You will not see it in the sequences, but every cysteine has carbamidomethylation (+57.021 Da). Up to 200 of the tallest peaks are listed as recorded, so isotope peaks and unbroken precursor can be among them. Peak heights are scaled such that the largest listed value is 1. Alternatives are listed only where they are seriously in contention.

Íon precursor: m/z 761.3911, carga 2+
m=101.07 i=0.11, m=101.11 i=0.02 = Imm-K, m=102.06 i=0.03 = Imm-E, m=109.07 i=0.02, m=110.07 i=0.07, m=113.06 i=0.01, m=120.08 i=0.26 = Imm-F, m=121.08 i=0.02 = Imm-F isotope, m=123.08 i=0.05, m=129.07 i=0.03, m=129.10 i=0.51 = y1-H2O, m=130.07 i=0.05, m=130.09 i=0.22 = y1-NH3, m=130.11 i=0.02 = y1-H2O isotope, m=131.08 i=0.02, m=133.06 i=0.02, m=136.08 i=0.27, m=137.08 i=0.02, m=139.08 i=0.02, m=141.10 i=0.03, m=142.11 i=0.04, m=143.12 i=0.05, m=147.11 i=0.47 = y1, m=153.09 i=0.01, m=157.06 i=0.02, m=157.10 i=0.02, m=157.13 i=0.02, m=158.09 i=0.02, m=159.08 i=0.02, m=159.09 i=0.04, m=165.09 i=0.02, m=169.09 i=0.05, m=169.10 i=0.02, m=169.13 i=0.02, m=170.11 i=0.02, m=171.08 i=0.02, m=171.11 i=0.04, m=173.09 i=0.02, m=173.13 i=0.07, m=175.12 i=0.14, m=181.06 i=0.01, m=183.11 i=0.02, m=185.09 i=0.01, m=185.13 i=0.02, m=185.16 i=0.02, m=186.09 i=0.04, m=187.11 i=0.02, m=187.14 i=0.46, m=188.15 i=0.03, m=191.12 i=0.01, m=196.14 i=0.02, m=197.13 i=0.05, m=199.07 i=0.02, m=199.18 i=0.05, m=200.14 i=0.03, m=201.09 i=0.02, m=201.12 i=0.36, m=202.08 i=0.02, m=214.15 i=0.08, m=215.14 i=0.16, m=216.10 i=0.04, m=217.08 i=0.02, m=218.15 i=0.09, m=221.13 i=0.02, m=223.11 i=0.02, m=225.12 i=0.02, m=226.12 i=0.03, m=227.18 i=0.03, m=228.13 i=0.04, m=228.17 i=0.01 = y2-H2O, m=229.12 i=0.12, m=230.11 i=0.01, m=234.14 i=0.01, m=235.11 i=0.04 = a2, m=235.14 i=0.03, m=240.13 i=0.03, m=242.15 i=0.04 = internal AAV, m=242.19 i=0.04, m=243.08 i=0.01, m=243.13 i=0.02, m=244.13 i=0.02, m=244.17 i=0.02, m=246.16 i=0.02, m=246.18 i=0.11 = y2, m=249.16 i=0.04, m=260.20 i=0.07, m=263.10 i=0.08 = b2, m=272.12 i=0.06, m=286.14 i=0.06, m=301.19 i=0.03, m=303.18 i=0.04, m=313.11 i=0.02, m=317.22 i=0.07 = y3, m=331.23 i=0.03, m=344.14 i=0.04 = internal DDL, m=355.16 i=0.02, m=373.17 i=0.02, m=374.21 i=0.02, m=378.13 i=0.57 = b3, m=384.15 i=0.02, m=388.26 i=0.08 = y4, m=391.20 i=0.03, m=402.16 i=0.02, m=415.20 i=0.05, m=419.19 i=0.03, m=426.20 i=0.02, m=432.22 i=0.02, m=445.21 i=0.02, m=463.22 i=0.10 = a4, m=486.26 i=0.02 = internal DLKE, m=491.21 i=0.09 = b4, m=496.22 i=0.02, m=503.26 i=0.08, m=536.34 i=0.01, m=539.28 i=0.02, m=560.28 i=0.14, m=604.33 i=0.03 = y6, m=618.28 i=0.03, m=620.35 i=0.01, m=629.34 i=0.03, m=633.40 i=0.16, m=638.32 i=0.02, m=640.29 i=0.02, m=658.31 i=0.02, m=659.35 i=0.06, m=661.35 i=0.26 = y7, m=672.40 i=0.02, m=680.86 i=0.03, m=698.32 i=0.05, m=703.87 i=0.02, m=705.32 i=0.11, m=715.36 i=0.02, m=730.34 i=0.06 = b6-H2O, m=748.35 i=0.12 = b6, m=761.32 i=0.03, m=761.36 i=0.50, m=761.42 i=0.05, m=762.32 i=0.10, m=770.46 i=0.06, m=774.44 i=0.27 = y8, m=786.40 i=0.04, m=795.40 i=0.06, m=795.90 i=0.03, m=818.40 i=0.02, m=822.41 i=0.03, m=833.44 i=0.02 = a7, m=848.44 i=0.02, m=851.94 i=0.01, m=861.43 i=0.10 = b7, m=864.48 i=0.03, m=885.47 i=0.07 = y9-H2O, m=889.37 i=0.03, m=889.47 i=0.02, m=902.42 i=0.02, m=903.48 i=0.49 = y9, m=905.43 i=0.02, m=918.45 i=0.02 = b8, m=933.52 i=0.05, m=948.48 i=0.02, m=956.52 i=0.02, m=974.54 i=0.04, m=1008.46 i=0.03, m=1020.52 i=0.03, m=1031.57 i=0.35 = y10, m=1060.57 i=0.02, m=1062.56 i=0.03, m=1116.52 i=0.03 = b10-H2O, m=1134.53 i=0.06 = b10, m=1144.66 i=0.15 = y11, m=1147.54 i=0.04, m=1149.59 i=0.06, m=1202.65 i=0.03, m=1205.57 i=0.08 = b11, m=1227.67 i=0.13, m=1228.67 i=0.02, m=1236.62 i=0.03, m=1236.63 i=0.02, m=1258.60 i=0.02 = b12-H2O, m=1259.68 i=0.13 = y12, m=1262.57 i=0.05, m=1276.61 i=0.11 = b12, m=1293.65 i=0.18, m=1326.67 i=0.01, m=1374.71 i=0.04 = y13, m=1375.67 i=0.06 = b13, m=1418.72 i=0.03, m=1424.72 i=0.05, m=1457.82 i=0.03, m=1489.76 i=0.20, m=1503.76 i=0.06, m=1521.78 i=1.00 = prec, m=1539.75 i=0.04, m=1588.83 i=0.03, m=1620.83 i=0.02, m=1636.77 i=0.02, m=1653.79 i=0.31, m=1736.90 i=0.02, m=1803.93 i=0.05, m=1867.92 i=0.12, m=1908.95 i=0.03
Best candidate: FDDLKELGSEAAVK
Reliability: 0.99
Modifications: none
Error: -3.0 ppm
Explained intensity: 44%
Cleavages seen: 12 of 13
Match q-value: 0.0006
Measured neutral mass: 1520.768 Da
Order not fixed by the main ion series: S9-E10

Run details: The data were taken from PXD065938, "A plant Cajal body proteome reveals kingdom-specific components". Sample organism: Nicotiana benthamiana. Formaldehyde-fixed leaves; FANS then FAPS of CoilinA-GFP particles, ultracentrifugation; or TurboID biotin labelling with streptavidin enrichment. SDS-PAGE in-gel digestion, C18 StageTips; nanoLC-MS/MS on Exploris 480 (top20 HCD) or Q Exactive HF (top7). Experimental condition: material: leaf; extract: streptavidin-enriched biotinylated proteins; treatment: biotin labelling; method: Q Exactive HF, top7; pooled peak list. The protease used was trypsin. Multiply charged fragments may be listed at their singly charged m/z, since the data were charge-deconvoluted.